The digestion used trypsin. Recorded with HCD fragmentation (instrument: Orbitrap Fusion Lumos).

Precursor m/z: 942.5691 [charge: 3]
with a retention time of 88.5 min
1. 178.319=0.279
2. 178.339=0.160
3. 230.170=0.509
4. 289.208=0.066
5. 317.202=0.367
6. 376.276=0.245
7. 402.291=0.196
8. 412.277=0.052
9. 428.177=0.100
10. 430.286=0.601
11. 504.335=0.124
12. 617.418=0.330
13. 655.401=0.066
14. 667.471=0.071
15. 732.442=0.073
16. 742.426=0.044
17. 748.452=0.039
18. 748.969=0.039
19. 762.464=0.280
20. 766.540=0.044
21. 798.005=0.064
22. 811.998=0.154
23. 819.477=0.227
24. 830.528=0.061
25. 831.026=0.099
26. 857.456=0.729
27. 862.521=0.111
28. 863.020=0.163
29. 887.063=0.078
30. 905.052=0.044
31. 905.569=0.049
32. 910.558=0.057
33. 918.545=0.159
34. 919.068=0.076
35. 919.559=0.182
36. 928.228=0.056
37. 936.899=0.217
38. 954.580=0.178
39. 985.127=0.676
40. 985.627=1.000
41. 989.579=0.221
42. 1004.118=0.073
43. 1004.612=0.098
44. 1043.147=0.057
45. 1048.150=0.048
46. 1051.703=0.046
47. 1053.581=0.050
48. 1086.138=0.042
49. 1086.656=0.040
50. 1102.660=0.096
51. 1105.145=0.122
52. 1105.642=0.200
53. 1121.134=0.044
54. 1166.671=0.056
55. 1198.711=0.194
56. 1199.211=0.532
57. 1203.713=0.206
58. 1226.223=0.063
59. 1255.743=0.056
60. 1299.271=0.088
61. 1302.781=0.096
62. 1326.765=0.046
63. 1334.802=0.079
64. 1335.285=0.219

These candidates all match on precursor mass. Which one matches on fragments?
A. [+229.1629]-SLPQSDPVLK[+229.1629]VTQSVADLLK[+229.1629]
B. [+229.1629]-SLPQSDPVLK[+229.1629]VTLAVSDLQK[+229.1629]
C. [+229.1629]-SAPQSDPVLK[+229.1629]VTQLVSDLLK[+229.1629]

Result: B, [+229.1629]-SLPQSDPVLK[+229.1629]VTLAVSDLQK[+229.1629]. b and y ions with a match: 19 for A, 28 for B and 2 for C.

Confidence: 99%
Peak annotations: whole tag at 230.17, a1 at 289.21, b1 at 317.20, y1 at 376.28, a2 at 402.29, b2-H2O at 412.28, int(PQSD) at 428.18, b2 at 430.29, y2 at 504.34, y3 at 617.42, b4 at 655.40, int(PVLK[+229.1629]) at 667.47, y4 at 732.44, b5 at 742.43, b10 2+ at 762.46, int(PVLK[+229.1629]V) at 766.54, b11 2+ at 812.00, y5 at 819.48, y11 2+ at 830.53, y11 2+ isotope at 831.03, b6 at 857.46, b12 2+ at 862.52, b12 2+ isotope at 863.02, y12 2+ at 887.06, b13-NH3 2+ at 910.56, y6 at 918.55, b13 2+ at 919.07, p-NH3 3+ at 936.90, b14 2+ at 954.58, y14 2+ at 985.13, y14 2+ isotope at 985.63, y7 at 989.58, b15 2+ at 1004.12, b15 2+ isotope at 1004.61, b8 at 1053.58, y8 at 1102.66, b17 2+ at 1105.15, b17 2+ isotope at 1105.64, b9 at 1166.67, y18 2+ at 1198.71, y18 2+ isotope at 1199.21, y9 at 1203.71, y10 at 1302.78